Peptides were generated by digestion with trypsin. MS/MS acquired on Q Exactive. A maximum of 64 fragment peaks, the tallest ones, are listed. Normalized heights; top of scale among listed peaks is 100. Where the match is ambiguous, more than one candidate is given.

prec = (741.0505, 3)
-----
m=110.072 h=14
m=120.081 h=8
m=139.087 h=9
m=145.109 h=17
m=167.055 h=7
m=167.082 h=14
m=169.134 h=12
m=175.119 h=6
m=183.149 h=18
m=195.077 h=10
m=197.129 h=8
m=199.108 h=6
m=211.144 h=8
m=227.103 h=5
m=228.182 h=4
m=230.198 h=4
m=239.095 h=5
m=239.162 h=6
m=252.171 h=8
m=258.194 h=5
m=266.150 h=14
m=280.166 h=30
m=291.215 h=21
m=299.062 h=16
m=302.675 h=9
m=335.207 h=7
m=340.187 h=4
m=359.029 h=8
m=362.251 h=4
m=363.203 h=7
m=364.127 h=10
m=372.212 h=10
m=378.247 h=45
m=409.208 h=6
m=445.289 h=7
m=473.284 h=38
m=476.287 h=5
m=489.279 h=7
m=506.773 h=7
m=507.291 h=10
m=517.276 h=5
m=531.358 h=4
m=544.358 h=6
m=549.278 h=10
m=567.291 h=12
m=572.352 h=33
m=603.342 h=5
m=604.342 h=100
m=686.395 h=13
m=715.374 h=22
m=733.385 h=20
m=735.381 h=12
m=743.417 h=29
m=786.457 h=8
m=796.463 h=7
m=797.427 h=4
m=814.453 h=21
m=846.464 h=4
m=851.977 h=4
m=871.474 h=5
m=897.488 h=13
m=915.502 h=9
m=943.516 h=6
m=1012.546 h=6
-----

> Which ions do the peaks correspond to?
604.34 (y(4)), 378.25 (y(2)), 473.28 (b(3)), 572.35 (b(4)), 743.42 (b(6)), 715.37 (y(5)-H2O), 291.22 (y(1)), 814.45 (b(7)), 733.39 (y(5)), 183.15 (int. PI-CO), 145.11 (tag ion), 686.40 (b(5)), 897.49 (b(8)-H2O), 169.13 (int. PV-CO), 735.38 (precursor-NH3³⁺), 507.29 (y(3)), 364.13 (int. PVS[Phospho]), 302.68 (y(4)²⁺), 915.50 (b(8)), 786.46 (a(7)), 211.14 (int. PI), 197.13 (int. PV), 506.77 (y(8)-H3PO4²⁺), 489.28 (y(3)-H2O), 445.29 (a(3)), 544.36 (a(4)), 943.52 (y(7)), 1012.55 (b(9)), 199.11 (int. TP), 258.19 (b(1)), 227.10 (int. EP), 846.46 (y(6)), 230.20 (a(1)), 797.43 (b(7)-NH3), 340.19 (int. PIE)

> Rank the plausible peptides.
[iTRAQ4plex]-LSQVNGATPVS[Phospho]PIEPESK[iTRAQ4plex]
Probability correct: 90%
Lower-ranked matches: [iTRAQ4plex]-LSQVNGAT[Phospho]PVSPIEPESK[iTRAQ4plex] - 5%

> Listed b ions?
b1, b3, b4, b5, b6, b7, b8 and b9.

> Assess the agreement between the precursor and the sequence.
Theoretical m/z 741.0500; mass error +0.6 ppm.

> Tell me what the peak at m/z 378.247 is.
m/z 378.247 represents y(2), namely the last 2 residues (SK), charge 1+.

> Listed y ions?
y1, y2, y3, y4, y5, y6 and y7.